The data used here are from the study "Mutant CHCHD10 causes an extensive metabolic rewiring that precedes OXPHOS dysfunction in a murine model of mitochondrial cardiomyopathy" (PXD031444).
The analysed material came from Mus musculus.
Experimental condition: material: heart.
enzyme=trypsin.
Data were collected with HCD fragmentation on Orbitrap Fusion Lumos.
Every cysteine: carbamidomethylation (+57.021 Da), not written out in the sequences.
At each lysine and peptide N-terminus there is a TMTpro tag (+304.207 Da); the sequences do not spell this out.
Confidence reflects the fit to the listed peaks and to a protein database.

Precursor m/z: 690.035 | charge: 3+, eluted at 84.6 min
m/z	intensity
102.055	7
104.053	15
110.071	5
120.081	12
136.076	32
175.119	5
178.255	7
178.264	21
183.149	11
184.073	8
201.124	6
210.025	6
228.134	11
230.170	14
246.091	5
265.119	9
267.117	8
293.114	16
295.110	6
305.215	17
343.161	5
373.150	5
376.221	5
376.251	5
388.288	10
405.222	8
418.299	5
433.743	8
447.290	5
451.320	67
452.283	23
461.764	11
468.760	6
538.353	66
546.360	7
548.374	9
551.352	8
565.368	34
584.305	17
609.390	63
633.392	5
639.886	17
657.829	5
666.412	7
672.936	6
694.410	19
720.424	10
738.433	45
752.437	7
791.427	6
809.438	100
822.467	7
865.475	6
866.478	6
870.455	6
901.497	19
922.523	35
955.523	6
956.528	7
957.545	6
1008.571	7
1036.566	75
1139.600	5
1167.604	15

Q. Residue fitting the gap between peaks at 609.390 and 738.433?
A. Gap: 129.043 | Match: glutamate (E) | Residue mass: 129.043

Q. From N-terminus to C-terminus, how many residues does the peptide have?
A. Its length is 12 residues.

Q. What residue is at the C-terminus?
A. K (lysine).

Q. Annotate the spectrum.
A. 451.320 [y1]; 538.353 [y2]; 609.390 [y3]; 738.433 [y4]; 901.497 [y5]; 452.283 [b1]; 565.368 [b2]; 694.410 [b3]; 809.438 [b4]; 922.523 [b5]; 1036.566 [b6]; 1167.604 [b7]; 720.424 [y4-H2O]; 791.427 [b4-H2O]; 666.412 [a3]; 1008.571 [a6]; 228.134 [LN internal]; 246.091 [NM internal]; 265.119 [YE-CO internal]; 267.117 [MY-CO internal]; 293.114 [YE internal]; 295.110 [MY internal]; 343.161 [DLN internal]; 102.055 [imm E]; 104.053 [imm M]; 120.081 [imm F]; 136.076 [imm Y]; 305.215 [intact tag]

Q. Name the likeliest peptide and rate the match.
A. FIEDLNMYEASK
Assignment confidence: 99%

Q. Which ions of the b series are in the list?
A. b1, b2, b3, b4, b5, b6 and b7.

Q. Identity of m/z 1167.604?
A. The signal at m/z 1167.604 corresponds to b7, namely the first 7 residues (FIEDLNM), charge 1+.